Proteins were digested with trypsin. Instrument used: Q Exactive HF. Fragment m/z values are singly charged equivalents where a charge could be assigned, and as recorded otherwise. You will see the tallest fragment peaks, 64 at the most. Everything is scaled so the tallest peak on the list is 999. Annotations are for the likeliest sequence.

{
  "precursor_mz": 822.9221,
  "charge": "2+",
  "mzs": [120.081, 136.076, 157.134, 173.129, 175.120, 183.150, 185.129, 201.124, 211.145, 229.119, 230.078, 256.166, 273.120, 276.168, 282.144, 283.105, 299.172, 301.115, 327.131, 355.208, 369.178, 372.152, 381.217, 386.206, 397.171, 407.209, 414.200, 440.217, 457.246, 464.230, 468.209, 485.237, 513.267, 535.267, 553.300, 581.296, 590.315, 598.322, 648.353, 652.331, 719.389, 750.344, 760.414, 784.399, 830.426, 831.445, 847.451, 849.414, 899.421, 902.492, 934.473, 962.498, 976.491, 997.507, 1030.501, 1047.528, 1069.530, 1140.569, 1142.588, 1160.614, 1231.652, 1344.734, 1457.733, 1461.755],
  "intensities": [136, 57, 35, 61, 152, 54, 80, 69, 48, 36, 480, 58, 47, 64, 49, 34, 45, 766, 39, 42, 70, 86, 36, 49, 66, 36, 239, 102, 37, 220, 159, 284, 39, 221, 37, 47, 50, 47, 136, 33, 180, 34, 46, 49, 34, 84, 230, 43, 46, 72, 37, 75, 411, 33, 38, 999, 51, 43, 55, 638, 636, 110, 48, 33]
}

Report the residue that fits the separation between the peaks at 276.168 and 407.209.
A residue mass of 131.040, that of methionine (M), matches the observed gap of 131.041.

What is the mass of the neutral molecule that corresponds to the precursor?
Result 1643.830 Da; calc: (m/z − 1.00728) × 2.

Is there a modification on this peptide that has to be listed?
Nope.

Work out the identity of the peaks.
m/z 175.120: y1
m/z 276.168: y2
m/z 407.209: y3
m/z 464.230: y4
m/z 535.267: y5
m/z 648.353: y6
m/z 719.389: y7
m/z 847.451: y8
m/z 976.491: y9
m/z 1047.528: y10
m/z 1160.614: y11
m/z 1231.652: y12
m/z 1344.734: y13
m/z 230.078: b2
m/z 301.115: b3
m/z 414.200: b4
m/z 485.237: b5
m/z 598.322: b6
m/z 997.507: b10
m/z 830.426: y8-NH3
m/z 1030.501: y10-NH3
m/z 283.105: b3-H2O
m/z 397.171: b4-NH3
m/z 468.209: b5-NH3
m/z 581.296: b6-NH3
m/z 652.331: b7-NH3
m/z 273.120: a3
m/z 386.206: a4
m/z 157.134: int(AL-CO)
m/z 185.129: int(AL)
m/z 256.166: int(ALA)
m/z 299.172: int(NAL)

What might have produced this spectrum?
DNALAIAEQALAGMTR
Estimated confidence: very strong, 98%
Not ruled out: none